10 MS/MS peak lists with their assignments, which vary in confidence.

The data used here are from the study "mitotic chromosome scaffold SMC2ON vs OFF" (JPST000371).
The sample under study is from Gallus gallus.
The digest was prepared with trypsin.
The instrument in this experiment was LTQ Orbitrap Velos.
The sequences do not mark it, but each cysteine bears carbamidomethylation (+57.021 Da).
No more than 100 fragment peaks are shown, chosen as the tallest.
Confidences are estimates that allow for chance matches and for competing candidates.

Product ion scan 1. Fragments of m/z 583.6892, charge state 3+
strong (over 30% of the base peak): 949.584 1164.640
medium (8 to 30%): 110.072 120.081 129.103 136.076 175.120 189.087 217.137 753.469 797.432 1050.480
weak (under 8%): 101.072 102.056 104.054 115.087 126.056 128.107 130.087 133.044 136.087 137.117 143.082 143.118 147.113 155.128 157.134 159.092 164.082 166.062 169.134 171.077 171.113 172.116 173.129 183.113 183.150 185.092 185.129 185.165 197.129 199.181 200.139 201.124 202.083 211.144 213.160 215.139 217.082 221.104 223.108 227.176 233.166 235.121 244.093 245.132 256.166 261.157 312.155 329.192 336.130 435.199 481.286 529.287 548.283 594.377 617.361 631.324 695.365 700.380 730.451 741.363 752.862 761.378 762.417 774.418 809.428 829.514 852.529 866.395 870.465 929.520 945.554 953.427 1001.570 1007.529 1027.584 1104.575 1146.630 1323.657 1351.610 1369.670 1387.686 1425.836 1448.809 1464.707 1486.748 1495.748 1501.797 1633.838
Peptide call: LPLPVHGSAGLILPTQK(+8)
Confidence: speculative
Peak labels:
* 110.07 = imm. H
* 183.15 = a2
* 481.29 = y4
* 211.14 = b2
* 1425.84 = y14
* 929.52 = b10
* 137.12 = y1-H2O
* 101.07 = imm. Q
* 155.13 = y1
* 594.38 = y5

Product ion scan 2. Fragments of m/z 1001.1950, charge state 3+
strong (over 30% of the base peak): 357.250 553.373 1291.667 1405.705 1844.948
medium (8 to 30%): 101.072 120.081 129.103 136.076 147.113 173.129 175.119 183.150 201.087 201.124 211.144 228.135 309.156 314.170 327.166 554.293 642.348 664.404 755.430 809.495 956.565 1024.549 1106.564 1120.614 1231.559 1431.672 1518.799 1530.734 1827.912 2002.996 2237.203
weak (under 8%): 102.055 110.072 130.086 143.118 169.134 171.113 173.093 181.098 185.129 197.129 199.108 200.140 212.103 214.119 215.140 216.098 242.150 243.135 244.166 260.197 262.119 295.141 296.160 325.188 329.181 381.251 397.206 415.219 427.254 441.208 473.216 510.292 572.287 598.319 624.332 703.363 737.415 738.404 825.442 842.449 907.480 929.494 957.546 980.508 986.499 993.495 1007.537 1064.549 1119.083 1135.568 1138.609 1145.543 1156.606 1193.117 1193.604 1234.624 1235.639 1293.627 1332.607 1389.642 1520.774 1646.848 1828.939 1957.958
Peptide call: EAILTNLSTVNPTQLNGDYFQQPVPLK picked at isotope +1
Confidence: firm
Mods: none
Monoisotopic mass: 2999.5604 Da
Bonds covered: 18 of 26
Peak labels:
* 357.25 = y3
* 1405.71 = y12
* 553.37 = y5
* 1844.95 = y16
* 1291.67 = y11
* 120.08 = imm. F
* 314.17 = b3
* 201.09 = b2
* 1518.80 = y13
* 147.11 = y1
* 136.08 = imm. Y
* 755.43 = b7
* 101.07 = imm. Q
* 129.10 = y1-H2O
* 1024.55 = b10-H2O
* 327.17 = int(PTQ)
* 956.57 = y8
* 173.13 = int(LS-CO)
* 183.15 = int(PL-CO)
* 809.50 = y7
* 309.16 = int(PTQ-H2O)
* 642.35 = b6
* 228.14 = int(NL)
* 211.14 = int(PL)
* 201.12 = int(LS)
* 554.29 = int(PTQLN)
* 664.40 = y6-NH3
* 1827.91 = y16-NH3
* 737.42 = b7-H2O
* 181.10 = int(PT-H2O)
* 171.11 = int(PT-CO)
* 130.09 = y1-NH3
* 427.25 = b4
* 738.40 = b7-NH3
* 212.10 = int(NP)
* 102.06 = a1
* 199.11 = int(PT)
* 1156.61 = b11
* 329.18 = int(LTN)
* 197.13 = int(PV)
* 296.16 = b3-H2O
* 215.14 = int(LT)
* 169.13 = int(PV-CO)
* 1646.85 = y14
* 510.29 = b5-H2O
* 1235.64 = b12-H2O
* 185.13 = int(AI)
* 624.33 = b6-H2O
* 1234.62 = y10
* 173.09 = a2
* 441.21 = int(NPTQ)
* 842.45 = b8
* 703.36 = y12++
* 216.10 = int(TN)
* 260.20 = y2
* 825.44 = b8-NH3
* 214.12 = int(VN)
* 325.19 = int(QPV)
* 1138.61 = b11-H2O
* 242.15 = int(QL)
* 200.14 = int(NL-CO)

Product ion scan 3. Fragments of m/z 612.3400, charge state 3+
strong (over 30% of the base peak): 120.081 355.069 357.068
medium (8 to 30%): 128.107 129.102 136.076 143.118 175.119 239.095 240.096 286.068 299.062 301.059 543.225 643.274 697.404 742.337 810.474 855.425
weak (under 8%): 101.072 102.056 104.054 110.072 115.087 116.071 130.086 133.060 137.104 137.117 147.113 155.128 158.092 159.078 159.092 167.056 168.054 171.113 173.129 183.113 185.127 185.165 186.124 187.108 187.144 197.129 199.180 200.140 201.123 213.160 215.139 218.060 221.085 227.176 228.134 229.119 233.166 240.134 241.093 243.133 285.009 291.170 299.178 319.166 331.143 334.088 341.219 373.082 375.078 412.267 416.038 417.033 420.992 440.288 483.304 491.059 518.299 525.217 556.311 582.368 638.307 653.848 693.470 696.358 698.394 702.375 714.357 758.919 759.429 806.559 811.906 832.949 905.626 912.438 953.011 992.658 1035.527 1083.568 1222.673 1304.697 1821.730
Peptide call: GLPPEGFDVLLDVALSGK(+8)
Confidence: good
Mods: a heavy SILAC label on K18
Monoisotopic mass: 1833.9968 Da
Bonds covered: 9 of 17
Peak labels:
* 120.08 = imm. F
* 697.40 = y7
* 143.12 = a2
* 810.47 = y8
* 102.06 = imm. E
* 299.18 = y3
* 483.30 = y5
* 155.13 = y1
* 582.37 = y6
* 832.95 = y16++
* 137.12 = y1-H2O
* 171.11 = b2
* 412.27 = y4
* 912.44 = b9

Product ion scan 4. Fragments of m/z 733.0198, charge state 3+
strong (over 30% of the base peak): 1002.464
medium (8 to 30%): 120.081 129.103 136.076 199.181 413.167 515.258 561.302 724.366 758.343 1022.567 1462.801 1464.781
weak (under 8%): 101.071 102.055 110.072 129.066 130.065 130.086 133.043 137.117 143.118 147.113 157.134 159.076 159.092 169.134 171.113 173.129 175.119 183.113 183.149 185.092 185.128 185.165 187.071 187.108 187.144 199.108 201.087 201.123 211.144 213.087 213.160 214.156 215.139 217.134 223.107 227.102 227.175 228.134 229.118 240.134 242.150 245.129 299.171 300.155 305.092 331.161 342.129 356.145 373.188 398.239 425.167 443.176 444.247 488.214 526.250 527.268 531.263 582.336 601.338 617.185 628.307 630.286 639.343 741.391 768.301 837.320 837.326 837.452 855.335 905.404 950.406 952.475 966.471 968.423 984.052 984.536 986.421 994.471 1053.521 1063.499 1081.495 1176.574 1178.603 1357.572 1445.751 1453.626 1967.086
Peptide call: LLPDEAPEESIPFQDPNER picked at isotope +1
Confidence: firm
Mods: none
Monoisotopic mass: 2195.0382 Da
Bonds covered: 10 of 18
Peak labels:
* 1002.46 = y8
* 515.26 = y4
* 199.18 = a2
* 758.34 = y6
* 120.08 = imm. F
* 413.17 = int(PDEA)
* 227.18 = b2
* 905.40 = y7
* 630.29 = y5
* 1063.50 = b10-H2O
* 175.12 = y1
* 342.13 = int(PDE)
* 356.15 = int(PEE)
* 102.06 = imm. E
* 639.34 = b6
* 488.21 = int(PFQD)
* 1081.50 = b10
* 101.07 = imm. Q
* 373.19 = int(PFQ)
* 966.47 = a9
* 443.18 = int(PEES)
* 1176.57 = b11-H2O
* 994.47 = b9

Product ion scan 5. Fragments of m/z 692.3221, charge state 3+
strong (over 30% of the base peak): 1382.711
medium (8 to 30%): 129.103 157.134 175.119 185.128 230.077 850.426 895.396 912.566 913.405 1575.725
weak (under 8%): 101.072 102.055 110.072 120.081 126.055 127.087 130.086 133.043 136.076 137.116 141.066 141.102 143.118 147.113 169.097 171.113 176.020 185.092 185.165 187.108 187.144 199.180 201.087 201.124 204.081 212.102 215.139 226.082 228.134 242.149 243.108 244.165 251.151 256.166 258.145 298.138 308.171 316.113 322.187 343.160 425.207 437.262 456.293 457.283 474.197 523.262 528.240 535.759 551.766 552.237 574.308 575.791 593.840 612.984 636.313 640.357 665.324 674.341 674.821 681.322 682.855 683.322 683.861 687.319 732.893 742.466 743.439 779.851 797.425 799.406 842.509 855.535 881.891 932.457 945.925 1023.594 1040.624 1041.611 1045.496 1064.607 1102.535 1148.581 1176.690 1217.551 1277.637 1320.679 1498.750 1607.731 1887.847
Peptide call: LAEDAPNFDGPSAESHPGQK(+8)
Confidence: fair
Peak labels:
* 1575.73 = y15
* 185.13 = b2
* 157.13 = a2
* 120.08 = imm. F
* 110.07 = imm. H
* 1102.54 = y11
* 437.26 = y4
* 102.06 = imm. E
* 101.07 = imm. Q
* 137.12 = y1-H2O
* 779.85 = y15-NH3++
* 1045.50 = y10
* 574.31 = y5
* 523.26 = y10++
* 551.77 = y11++
* 945.93 = y18++
* 1217.55 = y12

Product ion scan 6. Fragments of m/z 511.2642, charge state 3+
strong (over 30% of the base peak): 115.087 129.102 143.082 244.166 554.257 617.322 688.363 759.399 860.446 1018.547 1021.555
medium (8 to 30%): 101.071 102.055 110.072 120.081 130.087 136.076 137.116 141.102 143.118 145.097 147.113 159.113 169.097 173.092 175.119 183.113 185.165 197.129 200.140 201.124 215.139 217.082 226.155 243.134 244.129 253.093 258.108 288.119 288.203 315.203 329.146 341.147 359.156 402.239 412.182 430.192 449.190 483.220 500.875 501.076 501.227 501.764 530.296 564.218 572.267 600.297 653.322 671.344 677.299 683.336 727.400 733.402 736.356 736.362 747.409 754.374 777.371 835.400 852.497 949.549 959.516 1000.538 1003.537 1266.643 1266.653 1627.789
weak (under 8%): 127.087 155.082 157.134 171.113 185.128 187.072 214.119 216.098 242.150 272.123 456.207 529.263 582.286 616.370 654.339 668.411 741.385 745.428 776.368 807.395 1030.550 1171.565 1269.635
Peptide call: AATDAAAVTAASQSAPK picked at isotope +1
Confidence: firm
Mods: none
Monoisotopic mass: 1529.7686 Da
Bonds covered: 15 of 16
Peak labels:
* 688.36 = y7
* 617.32 = y6
* 860.45 = y9
* 759.40 = y8
* 244.17 = y2
* 143.08 = b2
* 115.09 = a2
* 554.26 = b7-H2O
* 129.10 = y1-H2O
* 572.27 = b7
* 483.22 = b6-H2O
* 145.10 = int(AT-CO)
* 173.09 = int(AT)
* 754.37 = b9-H2O
* 430.19 = b5
* 147.11 = y1
* 101.07 = imm. Q
* 288.12 = int(ATD)
* 402.24 = y4
* 141.10 = int(AP-CO)
* 359.16 = b4
* 412.18 = b5-H2O
* 315.20 = y3
* 169.10 = int(AP)
* 130.09 = y1-NH3
* 530.30 = y5
* 329.15 = int(DAAA)
* 501.23 = b6
* 201.12 = int(VT)
* 959.52 = y10
* 653.32 = b8-H2O
* 258.11 = int(DAA)
* 244.13 = b3
* 217.08 = int(TD)
* 226.16 = y2-H2O
* 341.15 = b4-H2O
* 600.30 = y6-NH3
* 183.11 = int(VT-H2O)
* 143.12 = int(AV-CO)
* 214.12 = int(AAA)
* 171.11 = int(AV)
* 242.15 = int(AAV)
* 216.10 = int(SQ)
* 1030.55 = y11
* 741.39 = y8-H2O
* 1269.64 = y14-H2O
* 155.08 = int(AT-H2O)
* 187.07 = int(DA)

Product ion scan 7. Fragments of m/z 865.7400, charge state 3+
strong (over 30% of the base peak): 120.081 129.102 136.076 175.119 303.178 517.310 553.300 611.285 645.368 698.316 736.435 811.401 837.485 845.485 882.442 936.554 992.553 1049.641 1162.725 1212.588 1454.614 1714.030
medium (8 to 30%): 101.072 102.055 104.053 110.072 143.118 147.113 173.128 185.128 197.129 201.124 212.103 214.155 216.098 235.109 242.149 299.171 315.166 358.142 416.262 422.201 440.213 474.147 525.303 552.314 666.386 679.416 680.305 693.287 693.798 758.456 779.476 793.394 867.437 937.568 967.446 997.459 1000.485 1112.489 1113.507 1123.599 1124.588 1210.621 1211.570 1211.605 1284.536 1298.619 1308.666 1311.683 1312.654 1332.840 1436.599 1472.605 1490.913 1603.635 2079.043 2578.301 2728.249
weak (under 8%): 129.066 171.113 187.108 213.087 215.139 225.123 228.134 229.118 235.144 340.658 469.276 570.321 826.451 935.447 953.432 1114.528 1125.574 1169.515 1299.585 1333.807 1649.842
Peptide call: M(ox)D(-h2o)LPGVSIADDGDTSMFSLQTIQR
Confidence: good
Mods: oxidation on M1 and dehydration on D2
Monoisotopic mass: 2594.1993 Da
Bonds covered: 19 of 23
Peak labels:
* 992.55 = y8
* 845.49 = y7
* 811.40 = b8
* 611.29 = b6
* 120.08 = imm. F
* 645.37 = y5
* 517.31 = y4
* 882.44 = b9
* 698.32 = b7
* 1454.61 = b15-H2O
* 553.30 = y9-H2O++
* 175.12 = y1
* 303.18 = y2
* 758.46 = y6
* 680.31 = b7-H2O
* 1210.62 = y10
* 104.05 = imm. M
* 1123.60 = y9
* 997.46 = b10
* 1284.54 = b13
* 242.15 = int(LQ)
* 358.14 = b3
* 214.16 = int(LQ-CO)
* 793.39 = b8-H2O
* 416.26 = y3
* 101.07 = imm. Q
* 173.13 = int(SI-CO)
* 201.12 = int(SI)
* 1311.68 = y11
* 197.13 = int(TI-H2O)
* 525.30 = int(PGVSIA)
* 1472.61 = b15
* 185.13 = int(IA)
* 1112.49 = b11
* 235.11 = int(FS)
* 1169.52 = b12
* 215.14 = int(TI)
* 187.11 = int(VS)

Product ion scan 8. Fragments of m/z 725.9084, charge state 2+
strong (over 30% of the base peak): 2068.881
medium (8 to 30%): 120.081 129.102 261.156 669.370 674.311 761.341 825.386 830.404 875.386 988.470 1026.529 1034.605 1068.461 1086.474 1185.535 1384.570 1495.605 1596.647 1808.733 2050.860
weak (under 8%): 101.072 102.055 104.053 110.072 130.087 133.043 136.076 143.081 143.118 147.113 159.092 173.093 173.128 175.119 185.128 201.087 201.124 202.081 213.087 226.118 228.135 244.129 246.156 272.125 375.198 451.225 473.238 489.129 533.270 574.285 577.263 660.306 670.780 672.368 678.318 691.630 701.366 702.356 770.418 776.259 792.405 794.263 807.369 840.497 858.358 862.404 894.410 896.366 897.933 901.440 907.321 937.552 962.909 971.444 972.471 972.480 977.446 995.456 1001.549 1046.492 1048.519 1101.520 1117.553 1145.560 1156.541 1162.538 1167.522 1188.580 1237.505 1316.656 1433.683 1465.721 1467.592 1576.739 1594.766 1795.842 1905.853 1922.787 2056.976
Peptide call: ALMTPPPPPPGLPR(+10)
Confidence: speculative
Peak labels:
* 1034.61 = y10
* 937.55 = y9
* 840.50 = y8
* 185.13 = b2
* 104.05 = imm. M

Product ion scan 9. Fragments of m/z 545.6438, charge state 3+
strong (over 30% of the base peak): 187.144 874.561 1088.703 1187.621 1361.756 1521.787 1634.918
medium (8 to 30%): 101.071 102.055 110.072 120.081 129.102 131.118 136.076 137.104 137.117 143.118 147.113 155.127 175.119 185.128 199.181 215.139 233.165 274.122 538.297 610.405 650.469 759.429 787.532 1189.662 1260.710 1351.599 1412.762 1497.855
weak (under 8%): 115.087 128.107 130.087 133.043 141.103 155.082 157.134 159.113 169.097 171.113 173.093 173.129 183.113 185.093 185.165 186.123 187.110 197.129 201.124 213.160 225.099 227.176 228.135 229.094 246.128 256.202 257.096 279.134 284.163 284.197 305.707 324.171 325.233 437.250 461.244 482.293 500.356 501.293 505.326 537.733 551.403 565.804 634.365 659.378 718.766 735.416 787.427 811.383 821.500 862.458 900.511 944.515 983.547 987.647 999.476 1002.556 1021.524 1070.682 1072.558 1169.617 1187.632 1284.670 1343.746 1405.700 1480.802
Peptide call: HWR(+10)PTVLTEGPPVK(+8)
Confidence: tentative
Peak labels:
* 1634.92 = precursor
* 1187.62 = b10
* 110.07 = imm. H
* 155.13 = y1
* 1497.86 = y13
* 137.12 = y1-H2O
* 759.43 = a6
* 102.06 = imm. E
* 900.51 = b7
* 505.33 = y5
* 1284.67 = b11
* 735.42 = y7
* 1480.80 = b13
* 634.37 = y6
* 983.55 = b8-H2O
* 787.43 = b6
* 1169.62 = b10-H2O
* 565.80 = b9++

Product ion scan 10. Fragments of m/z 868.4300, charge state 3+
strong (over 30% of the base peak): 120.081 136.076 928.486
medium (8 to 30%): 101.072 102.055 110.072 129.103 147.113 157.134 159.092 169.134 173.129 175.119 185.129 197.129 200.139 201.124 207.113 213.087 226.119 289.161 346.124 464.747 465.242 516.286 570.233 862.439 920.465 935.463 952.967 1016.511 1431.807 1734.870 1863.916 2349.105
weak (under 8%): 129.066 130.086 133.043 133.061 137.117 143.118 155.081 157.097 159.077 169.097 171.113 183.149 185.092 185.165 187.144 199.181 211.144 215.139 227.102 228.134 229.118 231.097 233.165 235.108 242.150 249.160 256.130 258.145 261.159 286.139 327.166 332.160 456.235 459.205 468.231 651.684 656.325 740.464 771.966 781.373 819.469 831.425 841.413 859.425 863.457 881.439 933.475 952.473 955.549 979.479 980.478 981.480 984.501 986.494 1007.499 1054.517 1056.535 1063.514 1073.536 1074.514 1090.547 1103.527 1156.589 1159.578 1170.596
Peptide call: AYPVSGSFEYLTEDLPDSIQVGGR picked at isotope +3
Confidence: fair
Peak labels:
* 928.49 = y9
* 120.08 = imm. F
* 136.08 = imm. Y
* 101.07 = imm. Q
* 175.12 = y1
* 102.06 = imm. E
* 464.75 = y9++
* 207.11 = a2
* 2349.11 = y22-NH3
* 346.12 = int(TED)
* 516.29 = y5
* 289.16 = y3
* 1156.59 = y11
* 235.11 = b2
* 831.43 = y8
* 332.16 = b3
* 459.21 = int(LTED)
* 456.24 = y9-NH3++